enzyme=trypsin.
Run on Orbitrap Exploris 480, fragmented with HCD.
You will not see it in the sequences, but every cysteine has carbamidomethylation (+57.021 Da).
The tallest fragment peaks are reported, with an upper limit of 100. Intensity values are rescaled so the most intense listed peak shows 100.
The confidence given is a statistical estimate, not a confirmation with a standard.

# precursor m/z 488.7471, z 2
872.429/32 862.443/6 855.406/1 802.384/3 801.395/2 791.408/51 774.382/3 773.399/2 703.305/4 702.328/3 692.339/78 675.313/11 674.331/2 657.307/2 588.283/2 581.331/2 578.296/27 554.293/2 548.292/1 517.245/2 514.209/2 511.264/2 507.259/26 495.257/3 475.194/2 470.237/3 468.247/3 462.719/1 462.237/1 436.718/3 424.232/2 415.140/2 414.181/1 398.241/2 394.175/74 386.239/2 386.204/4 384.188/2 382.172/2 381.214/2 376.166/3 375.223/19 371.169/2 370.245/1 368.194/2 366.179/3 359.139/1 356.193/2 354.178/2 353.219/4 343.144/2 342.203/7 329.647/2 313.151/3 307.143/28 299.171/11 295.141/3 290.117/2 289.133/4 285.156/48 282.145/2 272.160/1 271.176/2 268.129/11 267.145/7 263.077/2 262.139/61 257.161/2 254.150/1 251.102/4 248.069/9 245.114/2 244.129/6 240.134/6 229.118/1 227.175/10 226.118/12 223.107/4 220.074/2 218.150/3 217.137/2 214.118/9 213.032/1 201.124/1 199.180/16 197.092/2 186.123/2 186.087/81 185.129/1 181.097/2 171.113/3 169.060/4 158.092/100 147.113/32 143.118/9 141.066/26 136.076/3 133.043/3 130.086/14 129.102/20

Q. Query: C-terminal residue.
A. K, lysine.

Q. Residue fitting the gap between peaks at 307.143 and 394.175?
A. Subtraction gives 87.032, which matches the residue mass of serine (S) (87.032).

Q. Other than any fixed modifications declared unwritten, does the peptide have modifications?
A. No, none to report.

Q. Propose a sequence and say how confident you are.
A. {"NAVNAISCK": 0.99}

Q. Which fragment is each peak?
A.
- a2, 158.092
- b2, 186.087
- y6, 692.339
- y3, 394.175
- y7, 791.408
- b3, 285.156
- y1, 147.113
- y2, 307.143
- y5, 578.296
- y4, 507.259
- y1-18, 129.102
- y1-17, 130.086
- y6-17, 675.313
- int. NAI, 299.171
- b3-17, 268.129
- int. SC, 248.069
- int. AV-28, 143.118
- int. VN, 214.118
- b3-18, 267.145
- y8, 862.443
- b2-17, 169.060
- y2-18, 289.133
- int. NAIS, 386.204
- b5, 470.237
- y7-17, 774.382
- y3-18, 376.166
- int. AV, 171.113
- imm(C(cam)), 133.043
- y2-17, 290.117
- int. VNAI, 398.241
- y6-18, 674.331
- b4-17, 382.172
- int. AVNA, 356.193
- a3, 257.161
- y7-18, 773.399
- int. VN-28, 186.123
- int. SC-28, 220.074
- int. AI, 185.129
- int. AIS, 272.160
- int. AIS-18, 254.150
- int. IS, 201.124

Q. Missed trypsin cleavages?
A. Missed sites: 0.